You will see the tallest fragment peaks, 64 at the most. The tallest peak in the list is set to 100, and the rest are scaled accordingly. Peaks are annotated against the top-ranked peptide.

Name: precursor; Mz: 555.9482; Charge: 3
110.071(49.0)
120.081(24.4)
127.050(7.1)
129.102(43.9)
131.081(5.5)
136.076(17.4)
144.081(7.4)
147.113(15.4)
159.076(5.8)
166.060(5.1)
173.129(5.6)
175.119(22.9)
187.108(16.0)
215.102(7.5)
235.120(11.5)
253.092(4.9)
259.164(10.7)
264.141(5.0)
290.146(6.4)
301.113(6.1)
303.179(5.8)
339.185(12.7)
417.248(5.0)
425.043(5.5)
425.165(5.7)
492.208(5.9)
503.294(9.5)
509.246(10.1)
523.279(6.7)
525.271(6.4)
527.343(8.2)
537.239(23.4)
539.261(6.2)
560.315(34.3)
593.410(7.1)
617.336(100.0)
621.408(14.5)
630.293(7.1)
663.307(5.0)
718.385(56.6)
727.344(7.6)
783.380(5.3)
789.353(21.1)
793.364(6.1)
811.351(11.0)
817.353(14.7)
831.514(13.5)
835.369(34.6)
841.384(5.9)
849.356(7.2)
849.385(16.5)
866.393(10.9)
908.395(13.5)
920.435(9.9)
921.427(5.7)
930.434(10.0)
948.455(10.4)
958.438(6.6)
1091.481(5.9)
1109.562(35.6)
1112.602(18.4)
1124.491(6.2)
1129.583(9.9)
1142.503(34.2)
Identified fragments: 110.071 = imm H, 131.081 = internal TG-CO, 159.076 = internal TG, 175.119 = y1, 235.120 = internal HP, 301.113 = b3, 303.179 = y2, 503.294 = y4, 509.246 = a5, 537.239 = b5, 560.315 = y5, 617.336 = y6, 718.385 = y7, 817.353 = b9-H2O, 835.369 = b9, 930.434 = b10-H2O, 948.455 = b10
Matches: {"GDQVHPGGSLTGGSLQR": "99%"}
Molecular formula: C68H112N24O25
Monoisotopic mass: 1664.8230 Da
Precursor mass error: -0.2 ppm
Cleavages seen: 9 of 16
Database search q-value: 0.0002
Observed mass: 1664.823 Da
Peptide ends: one end was not made by the enzyme
Residues whose order the peaks leave open: G1-Q3, V4-H5, P6-S9, S14-L15

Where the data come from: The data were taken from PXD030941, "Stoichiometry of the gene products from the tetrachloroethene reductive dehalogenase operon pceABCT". Digestion was done with trypsin. Data were collected on Orbitrap Exploris 480.